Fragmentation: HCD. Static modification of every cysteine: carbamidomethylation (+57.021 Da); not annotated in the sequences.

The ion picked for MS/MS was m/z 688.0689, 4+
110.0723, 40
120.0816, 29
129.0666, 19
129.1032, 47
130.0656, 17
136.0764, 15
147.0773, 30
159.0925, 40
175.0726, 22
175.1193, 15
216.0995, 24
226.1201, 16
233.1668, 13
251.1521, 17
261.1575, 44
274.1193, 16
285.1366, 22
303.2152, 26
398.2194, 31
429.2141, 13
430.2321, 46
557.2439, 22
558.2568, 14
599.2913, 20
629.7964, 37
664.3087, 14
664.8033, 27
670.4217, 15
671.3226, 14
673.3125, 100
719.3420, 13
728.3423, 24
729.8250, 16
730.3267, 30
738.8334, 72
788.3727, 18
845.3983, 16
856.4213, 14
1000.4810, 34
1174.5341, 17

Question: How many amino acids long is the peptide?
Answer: It contains 25 residues.

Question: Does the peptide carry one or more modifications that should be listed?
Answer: None.

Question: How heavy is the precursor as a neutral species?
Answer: Subtract 1.00728 from the m/z and multiply the result by 4: 2748.246 Da.

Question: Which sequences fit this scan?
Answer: SSSWFHLNTNVMSGSNGSKENSHNK (high)

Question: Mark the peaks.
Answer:
- immonium H, 110.0723
- immonium F, 120.0816
- y_1-H2O, 129.1032
- a_2, 147.0773
- immonium W, 159.0925
- b_2, 175.0726
- int NT, 216.0995
- int HL, 251.1521
- y_2, 261.1575
- int SW, 274.1193
- int FH, 285.1366
- y_3, 398.2194
- int NTNV, 429.2141
- y_5, 599.2913
- y_12²⁺, 629.7964
- y_13-H2O²⁺, 664.3087
- y_13-NH3²⁺, 664.8033
- y_13²⁺, 673.3125
- y_6, 728.3423
- y_14-H2O²⁺, 729.8250
- y_14-NH3²⁺, 730.3267
- y_14²⁺, 738.8334
- y_15²⁺, 788.3727
- b_7, 845.3983
- y_9, 1000.4810
- b_10, 1174.5341

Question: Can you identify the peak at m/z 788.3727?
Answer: It is y_15²⁺ at m/z 788.3727: the last 15 residues (VMSGSNGSKENSHNK), charge 2+.

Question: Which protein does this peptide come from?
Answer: ADP-ribose pyrophosphatase, mitochondrial (NUDT9, Q9BW91), residues 40 to 64.

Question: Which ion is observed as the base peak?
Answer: m/z 673.3125 is y_13²⁺: the last 13 residues (SGSNGSKENSHNK), charge 2+.